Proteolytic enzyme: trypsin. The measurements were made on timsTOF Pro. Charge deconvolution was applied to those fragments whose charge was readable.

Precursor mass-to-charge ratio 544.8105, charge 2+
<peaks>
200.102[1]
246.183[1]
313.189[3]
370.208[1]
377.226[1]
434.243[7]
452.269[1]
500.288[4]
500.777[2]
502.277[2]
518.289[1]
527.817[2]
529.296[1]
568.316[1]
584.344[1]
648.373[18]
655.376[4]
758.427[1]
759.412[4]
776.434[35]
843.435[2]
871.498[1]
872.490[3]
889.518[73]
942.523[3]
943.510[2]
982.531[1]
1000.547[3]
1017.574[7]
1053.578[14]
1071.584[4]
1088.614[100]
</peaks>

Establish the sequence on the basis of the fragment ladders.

The precursor appears at m/z 544.8105 with charge 2+; its neutral mass is 1087.606 Da.

Start at 19.018 (water plus a proton) and follow the y series from the C-terminus:
y2 246.183: +227.165 = possibly K + V (order not shown)
y3 377.226: +131.043 = M
y4 434.243: +57.017 = G
y(n) 648.373: +214.130 = possibly L/I + T (order not shown)
y(n) 776.434: +128.061 = Q
y(n) 889.518: +113.084 = L/I
y(n) 1017.574: +128.056 = Q
Mass difference, last y ion to MH+: 71.04 = A

b series, N-terminal residue first, counted from a proton (1.007):
b2 200.102: +199.095 = possibly A + Q (order not shown)
b3 313.189: +113.087 = L/I
b5 655.376: +342.187 = possibly R + W (order not shown)
b7 843.435: +188.059 = possibly G + M (order not shown)
b8 942.523: +99.088 = V
Final b -> MH+ less water: 128.08 = K

Sequence with mass gaps: AQLQ[214.130]GMVK. Mass does not tell L from I, so L stands for either.

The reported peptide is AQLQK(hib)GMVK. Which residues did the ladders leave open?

- K(hib): calculated 214.132, observed 214.130
The whole peptide comes to 1087.606 Da, against 1087.606 measured.

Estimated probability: 90%
Fragment annotation: 1088.614 is p+ | 889.518 is y(7)+ | 776.434 is y(6)+ | 648.373 is y(5)+ | 434.243 is y(4)+ | 1017.574 is y(8)+ | 655.376 is b(5)+ | 759.412 is y(6)-NH3+ | 1000.547 is y(8)-NH3+ | 872.490 is y(7)-NH3+ | 942.523 is b(8)+ | 313.189 is b(3)+ | 500.777 is y(8)-NH3++ | 843.435 is b(7)+ | 584.344 is QLQK(hib) internal | 246.183 is y(2)+ | 200.102 is b(2)+ | 370.208 is QLQ internal | 377.226 is y(3)+